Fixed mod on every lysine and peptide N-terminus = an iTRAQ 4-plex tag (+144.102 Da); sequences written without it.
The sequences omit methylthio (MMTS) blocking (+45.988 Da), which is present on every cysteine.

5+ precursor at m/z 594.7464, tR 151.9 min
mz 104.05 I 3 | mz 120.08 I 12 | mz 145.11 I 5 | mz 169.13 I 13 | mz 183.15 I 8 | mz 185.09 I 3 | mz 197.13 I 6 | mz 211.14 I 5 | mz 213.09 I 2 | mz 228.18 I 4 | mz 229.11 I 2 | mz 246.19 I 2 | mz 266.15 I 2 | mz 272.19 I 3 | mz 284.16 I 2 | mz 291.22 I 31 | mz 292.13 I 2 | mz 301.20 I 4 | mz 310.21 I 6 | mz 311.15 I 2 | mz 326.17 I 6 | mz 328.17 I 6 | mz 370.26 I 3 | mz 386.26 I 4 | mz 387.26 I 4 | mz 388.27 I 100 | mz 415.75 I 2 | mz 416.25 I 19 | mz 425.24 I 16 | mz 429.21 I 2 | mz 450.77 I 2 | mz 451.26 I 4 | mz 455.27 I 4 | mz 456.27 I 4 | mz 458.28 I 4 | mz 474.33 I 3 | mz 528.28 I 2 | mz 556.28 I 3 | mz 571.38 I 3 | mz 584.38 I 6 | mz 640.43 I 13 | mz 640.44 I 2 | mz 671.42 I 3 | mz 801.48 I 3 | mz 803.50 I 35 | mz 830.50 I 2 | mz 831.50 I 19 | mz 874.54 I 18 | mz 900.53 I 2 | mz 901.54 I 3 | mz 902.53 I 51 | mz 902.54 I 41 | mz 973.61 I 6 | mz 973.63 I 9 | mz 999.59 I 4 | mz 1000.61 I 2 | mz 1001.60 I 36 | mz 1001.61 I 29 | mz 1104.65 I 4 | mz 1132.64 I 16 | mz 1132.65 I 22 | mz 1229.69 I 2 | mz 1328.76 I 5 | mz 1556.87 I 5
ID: KGPPYAVMPVIDPIVAGTGFSPVPK (0.99)
PTMs: only the fixed ones
Calculated mass: 2968.6825 Da
Precursor mass error: +4.4 ppm
Bond coverage: 13 of 24
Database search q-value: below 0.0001
Taxon: Acidithiobacillus ferrooxidans
Precursor neutral mass: 2968.696 Da
Order taken from the database: K1-G2, P4-Y5, I11-D12, P13-F20, P22-V23
Fragment matches:
388.27	y2
902.54	b6
803.50	a5
291.22	y1
1001.61	b7
1132.65	b8
416.25	b5 2+
831.50	b5
874.54	a6
425.24	int. PVID
169.13	int. PV-CO
120.08	immonium F
197.13	int. PV
973.61	a7
584.38	y4
310.21	int. PVI
328.17	int. VMP
1328.76	b10
1556.87	b12
145.11	cleaved tag
1104.65	a8
571.38	b3
104.05	immonium M
671.42	y5
185.09	int. SP
370.26	y2-H2O
801.48	y6-NH3
474.33	b2
1229.69	b9
292.13	int. GFS
213.09	int. DP
528.28	int. PPYAV
429.21	int. PPYA
284.16	int. SPV
266.15	int. SPV-H2O

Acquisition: This sample is of Acidithiobacillus ferrooxidans ATCC 53993 origin. Conditions of this sample: strain: ATCC 53993; material: cells; itraq mix: control (114), adapted to 100 mM CdSO4 (115), 60 min shock in 75 mM CdSO4 (116). Proteins were subjected to digestion with trypsin. Instrument = TripleTOF 5600.